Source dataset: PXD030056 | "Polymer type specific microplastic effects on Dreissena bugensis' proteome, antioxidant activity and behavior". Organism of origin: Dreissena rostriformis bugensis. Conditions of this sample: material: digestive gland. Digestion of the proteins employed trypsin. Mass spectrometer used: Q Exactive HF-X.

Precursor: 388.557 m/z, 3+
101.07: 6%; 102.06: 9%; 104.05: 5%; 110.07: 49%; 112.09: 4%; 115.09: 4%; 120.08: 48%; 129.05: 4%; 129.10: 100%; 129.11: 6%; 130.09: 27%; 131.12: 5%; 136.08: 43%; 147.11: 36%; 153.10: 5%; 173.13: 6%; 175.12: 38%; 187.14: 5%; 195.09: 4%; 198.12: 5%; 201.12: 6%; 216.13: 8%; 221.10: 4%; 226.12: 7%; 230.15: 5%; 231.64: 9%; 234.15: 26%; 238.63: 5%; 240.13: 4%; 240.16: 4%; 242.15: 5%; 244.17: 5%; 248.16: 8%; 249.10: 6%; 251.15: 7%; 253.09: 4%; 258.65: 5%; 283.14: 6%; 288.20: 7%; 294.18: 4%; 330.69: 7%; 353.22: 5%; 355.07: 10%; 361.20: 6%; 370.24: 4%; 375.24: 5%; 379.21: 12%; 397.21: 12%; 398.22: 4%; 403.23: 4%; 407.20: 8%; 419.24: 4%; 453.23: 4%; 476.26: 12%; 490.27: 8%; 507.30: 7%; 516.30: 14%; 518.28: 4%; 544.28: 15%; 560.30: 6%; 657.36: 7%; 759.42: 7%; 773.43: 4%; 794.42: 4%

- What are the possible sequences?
  KIQHLFYSK
How sure: firm
Also possible: none close

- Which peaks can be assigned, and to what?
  {"101.07": "immonium Q", "110.07": "immonium H", "120.08": "immonium F", "129.10": "y1-H2O", "130.09": "y1-NH3", "136.08": "immonium Y", "147.11": "y1", "216.13": "y2-H2O", "234.15": "y2", "242.15": "IQ internal", "251.15": "HL internal", "353.22": "b3-NH3", "370.24": "b3", "379.21": "y3-H2O", "397.21": "y3", "398.22": "HLF internal", "453.23": "y7-NH3++", "490.27": "b4-NH3", "507.30": "b4", "518.28": "y8++", "544.28": "y4", "657.36": "y5", "794.42": "y6"}